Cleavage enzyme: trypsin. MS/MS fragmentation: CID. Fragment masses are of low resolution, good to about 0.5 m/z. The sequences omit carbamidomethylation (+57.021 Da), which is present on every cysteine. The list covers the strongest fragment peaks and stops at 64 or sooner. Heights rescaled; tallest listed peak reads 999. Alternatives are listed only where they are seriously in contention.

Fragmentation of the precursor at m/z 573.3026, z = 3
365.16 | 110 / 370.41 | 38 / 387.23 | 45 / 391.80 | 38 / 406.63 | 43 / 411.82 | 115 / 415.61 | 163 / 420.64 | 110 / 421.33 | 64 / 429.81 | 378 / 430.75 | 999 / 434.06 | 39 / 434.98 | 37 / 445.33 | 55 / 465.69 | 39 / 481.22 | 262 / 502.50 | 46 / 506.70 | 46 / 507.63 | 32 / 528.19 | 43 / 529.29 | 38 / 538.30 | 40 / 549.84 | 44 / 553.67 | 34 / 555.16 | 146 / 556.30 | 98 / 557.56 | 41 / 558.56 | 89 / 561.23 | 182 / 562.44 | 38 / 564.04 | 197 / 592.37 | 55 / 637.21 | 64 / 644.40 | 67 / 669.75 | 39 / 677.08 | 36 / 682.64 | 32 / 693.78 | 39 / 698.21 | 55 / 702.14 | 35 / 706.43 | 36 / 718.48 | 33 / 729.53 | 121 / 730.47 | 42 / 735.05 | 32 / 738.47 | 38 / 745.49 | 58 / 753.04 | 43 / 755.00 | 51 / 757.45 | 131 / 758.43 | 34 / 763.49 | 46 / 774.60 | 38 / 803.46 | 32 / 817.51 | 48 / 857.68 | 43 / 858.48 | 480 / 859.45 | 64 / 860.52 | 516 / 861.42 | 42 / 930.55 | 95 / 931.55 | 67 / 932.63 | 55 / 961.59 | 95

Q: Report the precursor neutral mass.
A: From (m/z − 1.00728) × 3 we get 1716.886 Da.

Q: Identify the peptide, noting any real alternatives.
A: SFR(+10)NEITPGNFIFR(+10)
Confidence: very strong, 99%

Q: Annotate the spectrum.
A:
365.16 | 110 [?] / 370.41 | 38 [?] / 387.23 | 45 [?] / 391.80 | 38 [?] / 406.63 | 43 [?] / 411.82 | 115 [?] / 415.61 | 163 [?] / 420.64 | 110 [?] / 421.33 | 64 [?] / 429.81 | 378 [b7++] / 430.75 | 999 [y7++] / 434.06 | 39 [?] / 434.98 | 37 [?] / 445.33 | 55 [y3+] / 465.69 | 39 [?] / 481.22 | 262 [y8++] / 502.50 | 46 [?] / 506.70 | 46 [?] / 507.63 | 32 [?] / 528.19 | 43 [?] / 529.29 | 38 [?] / 538.30 | 40 [?] / 549.84 | 44 [?] / 553.67 | 34 [?] / 555.16 | 146 [?] / 556.30 | 98 [?] / 557.56 | 41 [?] / 558.56 | 89 [?] / 561.23 | 182 [?] / 562.44 | 38 [?] / 564.04 | 197 [b10++] / 592.37 | 55 [y4+] / 637.21 | 64 [?] / 644.40 | 67 [b5+] / 669.75 | 39 [?] / 677.08 | 36 [?] / 682.64 | 32 [?] / 693.78 | 39 [?] / 698.21 | 55 [?] / 702.14 | 35 [?] / 706.43 | 36 [y5+] / 718.48 | 33 [?] / 729.53 | 121 [a6+] / 730.47 | 42 [?] / 735.05 | 32 [?] / 738.47 | 38 [?] / 745.49 | 58 [y6-H2O+] / 753.04 | 43 [?] / 755.00 | 51 [?] / 757.45 | 131 [b6+] / 758.43 | 34 [?] / 763.49 | 46 [y6+] / 774.60 | 38 [?] / 803.46 | 32 [?] / 817.51 | 48 [?] / 857.68 | 43 [?] / 858.48 | 480 [b7+] / 859.45 | 64 [b7+ 13C] / 860.52 | 516 [y7+] / 861.42 | 42 [y7+ 13C] / 930.55 | 95 [?] / 931.55 | 67 [?] / 932.63 | 55 [?] / 961.59 | 95 [y8+]